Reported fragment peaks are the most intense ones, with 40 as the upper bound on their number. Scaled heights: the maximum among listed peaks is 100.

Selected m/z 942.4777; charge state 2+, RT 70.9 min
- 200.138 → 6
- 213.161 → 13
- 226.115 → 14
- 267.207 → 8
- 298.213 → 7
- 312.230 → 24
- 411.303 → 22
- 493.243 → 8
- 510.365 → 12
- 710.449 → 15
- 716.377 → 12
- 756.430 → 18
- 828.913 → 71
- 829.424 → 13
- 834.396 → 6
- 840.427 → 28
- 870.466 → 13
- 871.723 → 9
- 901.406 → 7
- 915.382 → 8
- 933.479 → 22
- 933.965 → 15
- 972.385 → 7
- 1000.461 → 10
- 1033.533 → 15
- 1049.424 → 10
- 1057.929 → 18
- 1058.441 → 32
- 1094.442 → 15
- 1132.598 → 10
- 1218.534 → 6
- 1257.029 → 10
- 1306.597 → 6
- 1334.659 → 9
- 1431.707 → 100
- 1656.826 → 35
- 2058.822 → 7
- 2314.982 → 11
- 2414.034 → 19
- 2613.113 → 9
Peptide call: QVPQPSDVYNPELERL (prob. 90%)
Molecular formula: C83H130N22O28
Calculated mass: 1882.9425 Da
Precursor error: -0.9 ppm
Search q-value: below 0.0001
Ions assigned: y12+ = 1431.707, y14++ = 828.913, y14+ = 1656.826, prec-H2O++ = 933.479, y6+ = 756.430, y8+ = 1033.533, prec-NH3++ = 933.965, y7+ = 870.466, y9+ = 1132.598, y11+ = 1334.659, a2+ = 200.138, b8-NH3+ = 834.396

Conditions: Proteins were proteolysed with trypsin. Tandem mass spectra were obtained on TripleTOF 5600.